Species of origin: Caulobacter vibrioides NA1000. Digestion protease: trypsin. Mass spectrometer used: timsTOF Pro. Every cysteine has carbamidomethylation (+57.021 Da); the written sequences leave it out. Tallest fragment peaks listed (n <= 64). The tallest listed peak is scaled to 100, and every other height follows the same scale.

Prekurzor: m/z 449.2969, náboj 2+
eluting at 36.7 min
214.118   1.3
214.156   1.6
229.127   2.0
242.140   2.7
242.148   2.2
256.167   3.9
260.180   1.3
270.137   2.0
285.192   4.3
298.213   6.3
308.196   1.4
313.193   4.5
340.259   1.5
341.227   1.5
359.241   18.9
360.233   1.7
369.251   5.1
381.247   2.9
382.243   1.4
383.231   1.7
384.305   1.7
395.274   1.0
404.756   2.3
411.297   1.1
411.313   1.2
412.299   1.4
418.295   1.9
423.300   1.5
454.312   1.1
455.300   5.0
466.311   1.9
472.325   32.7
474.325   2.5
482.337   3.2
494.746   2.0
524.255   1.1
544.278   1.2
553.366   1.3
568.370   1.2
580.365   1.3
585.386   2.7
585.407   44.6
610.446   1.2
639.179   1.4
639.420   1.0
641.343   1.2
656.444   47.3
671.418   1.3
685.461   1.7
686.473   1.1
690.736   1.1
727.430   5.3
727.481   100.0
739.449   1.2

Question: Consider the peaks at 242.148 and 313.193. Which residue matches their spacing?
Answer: A gap of 71.045 fits alanine (A), residue mass 71.037.

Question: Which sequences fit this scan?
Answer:
1. AVAALLIAR [0.99]

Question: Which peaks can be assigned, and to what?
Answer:
mz,ion
214.156,a3
229.127,y2-17
242.148,b3
256.167,int. AAL
285.192,a4
298.213,int. ALL
313.193,b4
340.259,int. LLI
341.227,y3-18
359.241,y3
369.251,int. AALL
411.297,int. ALLI
454.312,y4-18
455.300,y4-17
472.325,y4
585.407,y5
639.420,y6-17
656.444,y6
727.481,y7

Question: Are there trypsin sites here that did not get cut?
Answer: Zero.

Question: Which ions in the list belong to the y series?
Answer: y3, y4, y5, y6 and y7.

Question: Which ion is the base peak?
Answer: Ion: y7. m/z: 727.481. Corresponds to the last 7 residues (AALLIAR), charge 1+.